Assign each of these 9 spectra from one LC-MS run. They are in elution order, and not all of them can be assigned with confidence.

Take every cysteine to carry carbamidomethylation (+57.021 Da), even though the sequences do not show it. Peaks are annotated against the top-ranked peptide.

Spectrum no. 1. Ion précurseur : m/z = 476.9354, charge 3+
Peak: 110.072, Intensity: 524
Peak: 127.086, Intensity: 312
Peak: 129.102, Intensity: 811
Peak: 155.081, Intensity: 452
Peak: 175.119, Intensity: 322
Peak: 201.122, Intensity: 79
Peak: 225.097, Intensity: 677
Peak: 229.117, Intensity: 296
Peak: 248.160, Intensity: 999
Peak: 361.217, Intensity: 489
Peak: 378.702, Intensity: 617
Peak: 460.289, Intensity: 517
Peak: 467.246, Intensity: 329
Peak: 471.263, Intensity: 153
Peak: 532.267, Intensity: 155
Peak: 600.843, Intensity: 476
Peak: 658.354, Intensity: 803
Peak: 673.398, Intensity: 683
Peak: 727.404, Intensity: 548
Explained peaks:
175.119 → y1
361.217 → y3
460.289 → y4
673.398 → y6
600.843 → y10++
658.354 → y11++
229.117 → b2
378.702 → b6++
201.122 → a2
471.263 → prec-NH3+++
ID: LDQKRN[+0.9840]NVVVSR [0.85] or LDQKR[+0.9840]NNVVVSR [0.05]
Chemical formula: C59H105N21O20; Intensity explained: 48%; Bond coverage: 6 of 11

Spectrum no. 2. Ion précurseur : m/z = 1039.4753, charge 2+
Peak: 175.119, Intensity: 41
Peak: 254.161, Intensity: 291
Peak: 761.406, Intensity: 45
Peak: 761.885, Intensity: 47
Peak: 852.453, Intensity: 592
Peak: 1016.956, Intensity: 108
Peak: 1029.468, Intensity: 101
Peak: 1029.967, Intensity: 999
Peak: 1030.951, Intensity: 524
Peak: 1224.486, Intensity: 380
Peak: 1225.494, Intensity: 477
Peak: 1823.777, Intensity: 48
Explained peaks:
175.119 → y1
1224.486 → y10
254.161 → b2
852.453 → b8
1029.468 → prec-H2O++
1029.967 → prec-NH3++
1225.494 → y10 13C
ID: RPSVTPVDADCQAQMMNR with an M+2 precursor [0.60]

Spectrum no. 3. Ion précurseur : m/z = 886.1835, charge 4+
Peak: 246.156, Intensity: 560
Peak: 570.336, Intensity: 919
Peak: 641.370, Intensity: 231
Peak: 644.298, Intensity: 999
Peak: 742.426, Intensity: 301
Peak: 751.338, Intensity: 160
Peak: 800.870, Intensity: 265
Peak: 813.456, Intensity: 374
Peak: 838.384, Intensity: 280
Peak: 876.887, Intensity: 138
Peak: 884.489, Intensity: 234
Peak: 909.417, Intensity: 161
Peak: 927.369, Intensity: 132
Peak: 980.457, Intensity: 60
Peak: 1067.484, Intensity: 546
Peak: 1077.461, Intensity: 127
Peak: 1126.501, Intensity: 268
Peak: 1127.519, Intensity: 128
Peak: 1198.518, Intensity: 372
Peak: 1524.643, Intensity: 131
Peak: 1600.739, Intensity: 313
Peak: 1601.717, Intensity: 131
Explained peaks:
570.336 → y5
641.370 → y6
742.426 → y7
813.456 → y8
884.489 → y9
1077.461 → b9
751.338 → b13++
1600.739 → b14
800.870 → b14++
ID: MQTDTTRENPQAQVP[+15.9949]QAADSNQDLAATAPGQLR with an M+2 precursor [0.40] or M[+15.9949]QTDTTRENPQAKVPQAADSNQDLAATAPGQLR with an M+2 precursor [0.35] or M[+15.9949]QTDTTRENPQAQVPQAADSNQDLAATAPGQLR with an M+2 precursor [0.10]

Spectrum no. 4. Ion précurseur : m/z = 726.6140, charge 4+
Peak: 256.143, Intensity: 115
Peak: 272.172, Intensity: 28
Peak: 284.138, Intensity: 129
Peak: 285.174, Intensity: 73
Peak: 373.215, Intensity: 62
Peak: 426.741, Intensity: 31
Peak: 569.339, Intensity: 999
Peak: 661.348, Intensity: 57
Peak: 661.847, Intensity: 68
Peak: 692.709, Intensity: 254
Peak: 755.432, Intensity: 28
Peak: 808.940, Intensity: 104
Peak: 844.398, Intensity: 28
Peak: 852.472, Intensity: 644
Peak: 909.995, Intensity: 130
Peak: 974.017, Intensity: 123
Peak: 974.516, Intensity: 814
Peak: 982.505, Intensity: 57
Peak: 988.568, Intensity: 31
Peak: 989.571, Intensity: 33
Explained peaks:
272.172 → y2
373.215 → y3
569.339 → y5
285.174 → y5++
755.432 → y6
852.472 → y7
426.741 → y7++
844.398 → b14++
256.143 → int PW-CO
284.138 → int PW
ID: LLKHEGDQSWTYTQFNTPWPVTPR with an M+2 precursor [0.85]
Chemical formula: C134H193N35O38; Intensity explained: 56%; Bond coverage: 6 of 23

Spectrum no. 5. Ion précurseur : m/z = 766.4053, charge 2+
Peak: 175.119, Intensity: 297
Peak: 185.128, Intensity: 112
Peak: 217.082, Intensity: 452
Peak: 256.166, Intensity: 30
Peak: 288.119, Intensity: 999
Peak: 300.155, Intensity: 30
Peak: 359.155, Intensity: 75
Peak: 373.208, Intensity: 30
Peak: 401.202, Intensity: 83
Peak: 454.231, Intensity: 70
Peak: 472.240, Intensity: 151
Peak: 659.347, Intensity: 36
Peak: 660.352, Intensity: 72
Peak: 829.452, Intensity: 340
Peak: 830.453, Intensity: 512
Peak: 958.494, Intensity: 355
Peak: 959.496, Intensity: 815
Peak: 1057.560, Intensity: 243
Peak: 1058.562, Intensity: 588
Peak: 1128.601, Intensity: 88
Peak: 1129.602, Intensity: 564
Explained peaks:
175.119 → y1
659.347 → y6
829.452 → y8
958.494 → y9
1057.560 → y10
1128.601 → y11
217.082 → b2
288.119 → b3
401.202 → b4
472.240 → b5
454.231 → b5-H2O
373.208 → a4
185.128 → int AL
256.166 → int ALA
300.155 → int DAL
660.352 → y6 13C
830.453 → y8 13C
959.496 → y9 13C
1058.562 → y10 13C
1129.602 → y11 13C
ID: TDALAVEGLNAALDR with an M+3 precursor [0.99]
Chemical formula: C64H109N19O24; Intensity explained: 99%; Bond coverage: 8 of 14

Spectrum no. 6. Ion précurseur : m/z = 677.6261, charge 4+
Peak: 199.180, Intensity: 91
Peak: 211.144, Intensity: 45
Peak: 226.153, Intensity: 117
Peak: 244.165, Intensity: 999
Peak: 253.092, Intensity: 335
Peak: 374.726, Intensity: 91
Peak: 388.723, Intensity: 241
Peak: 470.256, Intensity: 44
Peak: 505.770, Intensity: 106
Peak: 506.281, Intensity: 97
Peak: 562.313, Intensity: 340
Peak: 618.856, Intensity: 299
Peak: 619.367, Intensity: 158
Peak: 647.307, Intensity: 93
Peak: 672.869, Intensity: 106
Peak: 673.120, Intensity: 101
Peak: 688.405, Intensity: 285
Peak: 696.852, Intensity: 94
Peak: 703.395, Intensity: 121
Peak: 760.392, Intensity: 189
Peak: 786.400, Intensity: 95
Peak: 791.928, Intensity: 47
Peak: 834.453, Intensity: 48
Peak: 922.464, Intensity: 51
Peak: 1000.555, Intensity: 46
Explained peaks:
244.165 → y2
688.405 → y6
791.928 → y14++
253.092 → b2
388.723 → b7++
470.256 → b8++
505.770 → b9++
562.313 → b10++
618.856 → b11++
226.153 → y2-H2O
922.464 → b8-NH3
672.869 → prec-NH3++++
211.144 → int PI
673.120 → prec-NH3++++ 13C
ID: HDGKKPIYALLQTLSNHTPYALPK with an M+2 precursor [0.90]
Chemical formula: C125H197N33O34; Intensity explained: 74%; Bond coverage: 8 of 23

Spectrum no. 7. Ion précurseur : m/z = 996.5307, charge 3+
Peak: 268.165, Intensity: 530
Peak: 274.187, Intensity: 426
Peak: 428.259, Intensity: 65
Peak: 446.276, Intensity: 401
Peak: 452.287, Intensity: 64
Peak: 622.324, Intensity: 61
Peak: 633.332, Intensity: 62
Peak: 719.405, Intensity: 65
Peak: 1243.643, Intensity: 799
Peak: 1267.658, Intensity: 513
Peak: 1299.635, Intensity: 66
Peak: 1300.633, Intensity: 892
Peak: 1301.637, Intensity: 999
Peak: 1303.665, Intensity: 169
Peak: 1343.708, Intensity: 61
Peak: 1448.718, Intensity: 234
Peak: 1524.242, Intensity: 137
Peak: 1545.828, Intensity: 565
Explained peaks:
274.187 → y2
633.332 → y5
1243.643 → y11
622.324 → y11++
1267.658 → y23++
452.287 → b5
1343.708 → y25-H2O++
268.165 → int APV
ID: LAPVAPLYAADELYGVVPADAKQPFDVR with an M+2 precursor [0.60]

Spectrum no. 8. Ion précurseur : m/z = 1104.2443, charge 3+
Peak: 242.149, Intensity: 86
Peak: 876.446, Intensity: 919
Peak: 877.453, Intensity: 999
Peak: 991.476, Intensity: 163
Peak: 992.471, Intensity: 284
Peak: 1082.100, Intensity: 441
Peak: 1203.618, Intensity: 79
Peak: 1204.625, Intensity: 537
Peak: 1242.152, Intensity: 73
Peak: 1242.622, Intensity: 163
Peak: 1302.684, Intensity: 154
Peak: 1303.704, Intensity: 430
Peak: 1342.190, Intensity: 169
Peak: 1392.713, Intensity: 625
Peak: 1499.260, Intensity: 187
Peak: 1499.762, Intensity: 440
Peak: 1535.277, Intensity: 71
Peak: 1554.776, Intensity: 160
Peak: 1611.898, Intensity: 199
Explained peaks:
1302.684 → y12
1611.898 → y15
1082.100 → y20++
1342.190 → y24++
1392.713 → y25++
1499.260 → y28++
242.149 → b3
1499.762 → y28++ 13C
ID: AAVAGGVTSLCCPPQTKPVLDTSAVAELILDR with an M+1 precursor [0.90]
Chemical formula: C142H241N39O47S2; Intensity explained: 37%; Bond coverage: 7 of 31

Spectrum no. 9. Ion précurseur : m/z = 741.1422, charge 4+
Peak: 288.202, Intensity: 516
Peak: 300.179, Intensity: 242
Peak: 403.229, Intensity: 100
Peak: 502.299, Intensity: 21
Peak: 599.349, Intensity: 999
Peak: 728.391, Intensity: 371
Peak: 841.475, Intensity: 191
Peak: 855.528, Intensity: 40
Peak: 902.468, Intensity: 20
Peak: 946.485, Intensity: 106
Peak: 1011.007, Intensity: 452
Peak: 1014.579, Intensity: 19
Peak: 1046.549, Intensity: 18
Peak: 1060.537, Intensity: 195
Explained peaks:
288.202 → y2
403.229 → y3
502.299 → y4
599.349 → y5
300.179 → y5++
728.391 → y6
841.475 → y7
855.528 → b9
946.485 → b17++
1011.007 → b18++
1060.537 → b19++
ID: VKGGVTTVLITEYHMFDEVIEPVDLR with an M+1 precursor [0.85]
Chemical formula: C134H214N32O41S; Intensity explained: 98%; Bond coverage: 9 of 25

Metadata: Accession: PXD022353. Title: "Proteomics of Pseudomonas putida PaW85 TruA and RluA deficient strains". Source organism: Pseudomonas putida KT2440. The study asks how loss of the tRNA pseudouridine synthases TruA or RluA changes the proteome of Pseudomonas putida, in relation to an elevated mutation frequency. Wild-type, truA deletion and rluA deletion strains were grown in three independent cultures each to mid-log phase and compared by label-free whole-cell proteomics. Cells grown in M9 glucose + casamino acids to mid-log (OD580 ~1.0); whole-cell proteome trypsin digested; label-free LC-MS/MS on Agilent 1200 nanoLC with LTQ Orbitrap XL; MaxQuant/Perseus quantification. Sample details: strain: PaW85 (KT2440 isogenic); material: whole cells; genotype: truA deletion; medium: M9 glucose + casamino acids; time: mid-log phase. Protease used: trypsin. The instrument used was LTQ Orbitrap XL.